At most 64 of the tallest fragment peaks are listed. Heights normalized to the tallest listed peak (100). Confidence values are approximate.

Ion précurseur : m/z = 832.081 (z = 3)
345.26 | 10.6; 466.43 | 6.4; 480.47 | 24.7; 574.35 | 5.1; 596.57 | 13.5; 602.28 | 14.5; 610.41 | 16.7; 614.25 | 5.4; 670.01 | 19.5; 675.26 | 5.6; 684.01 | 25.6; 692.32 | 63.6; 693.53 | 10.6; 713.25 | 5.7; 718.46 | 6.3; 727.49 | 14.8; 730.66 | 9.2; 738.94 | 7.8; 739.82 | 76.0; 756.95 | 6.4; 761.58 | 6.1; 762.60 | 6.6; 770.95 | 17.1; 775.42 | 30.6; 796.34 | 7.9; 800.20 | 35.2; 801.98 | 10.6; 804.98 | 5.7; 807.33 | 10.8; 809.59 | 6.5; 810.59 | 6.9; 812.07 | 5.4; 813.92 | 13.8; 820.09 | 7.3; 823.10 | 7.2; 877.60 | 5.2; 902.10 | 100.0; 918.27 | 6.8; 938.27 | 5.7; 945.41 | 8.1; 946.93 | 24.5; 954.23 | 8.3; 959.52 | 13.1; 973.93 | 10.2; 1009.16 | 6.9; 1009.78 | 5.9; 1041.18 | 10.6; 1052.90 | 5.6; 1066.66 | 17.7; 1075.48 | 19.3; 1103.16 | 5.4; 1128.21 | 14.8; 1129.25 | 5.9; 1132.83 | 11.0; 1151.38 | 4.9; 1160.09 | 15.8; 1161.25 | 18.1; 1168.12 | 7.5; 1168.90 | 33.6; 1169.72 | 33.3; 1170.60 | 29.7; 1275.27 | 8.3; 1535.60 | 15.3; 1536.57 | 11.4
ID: (tmt)-DQEK(tmt)PYFSSFDSGASTNR (confident)
Modifications: a TMT 6/10/11-plex tag on the N-terminus and a TMT 6/10/11-plex tag on K4 | Backbone bonds with an ion: 12 of 17 | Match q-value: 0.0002 | Protein's organism: Homo sapiens | Observed mass: 2493.221 Da | Stretches of unproven order: Q2-E3, P5-Y6, A14-S15, T16-R18
Peak assignments: 902.10 is b11++, 692.32 is y7+, 684.01 is b7++, 480.47 is b4++, 946.93 is y15++, 1075.48 is y17++, 1066.66 is y17-H2O++, 770.95 is b9++, 610.41 is b6++, 1535.60 is y14+, 727.49 is b8++, 602.28 is b3+, 959.52 is b4+, 1536.57 is y14+ M+1, 807.33 is y8+, 345.26 is b1+, 973.93 is b13++, 945.41 is b12++, 675.26 is y7-NH3+, 1052.90 is b15++, 574.35 is a3+

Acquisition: The sample is from Homo sapiens. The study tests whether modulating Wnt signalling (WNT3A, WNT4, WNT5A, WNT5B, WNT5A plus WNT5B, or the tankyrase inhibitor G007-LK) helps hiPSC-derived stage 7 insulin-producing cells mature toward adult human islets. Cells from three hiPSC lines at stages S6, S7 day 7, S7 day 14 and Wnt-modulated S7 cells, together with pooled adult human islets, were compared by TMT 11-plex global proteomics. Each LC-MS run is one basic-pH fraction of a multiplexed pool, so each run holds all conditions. The sample was digested using trypsin. Acquisition: CID on Orbitrap Fusion. Fragments were measured at unit resolution, so match them within 0.5 m/z.